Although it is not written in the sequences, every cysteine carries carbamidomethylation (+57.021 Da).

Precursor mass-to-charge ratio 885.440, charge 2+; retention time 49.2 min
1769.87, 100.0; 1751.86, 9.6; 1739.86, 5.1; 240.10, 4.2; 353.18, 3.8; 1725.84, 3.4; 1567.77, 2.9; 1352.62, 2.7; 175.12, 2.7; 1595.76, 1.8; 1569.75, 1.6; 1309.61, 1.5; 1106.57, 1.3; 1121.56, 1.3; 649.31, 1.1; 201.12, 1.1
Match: ISLSPEYVYSVSTFR with a sodium ion in place of a proton (+21.982 Da) (unlocalised), 40%; else another sequence or form, 60%
What each peak is:
y1 175.12
b2 201.12
b6 649.31
y9 1121.56
y11-NH3 1352.62
a14 1567.77
y13 1569.75
b14 1595.76
p 1769.87

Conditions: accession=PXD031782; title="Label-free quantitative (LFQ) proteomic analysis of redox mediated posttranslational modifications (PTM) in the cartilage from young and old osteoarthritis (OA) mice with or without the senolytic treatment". The biological material was derived from Mus musculus. Sample conditions: strain: C57BL/6; material: knee joint cartilage; health: osteoarthritis (anterior cruciate ligament transection). Protein digestion was performed with trypsin. Tandem mass spectra were obtained on Q Exactive HF.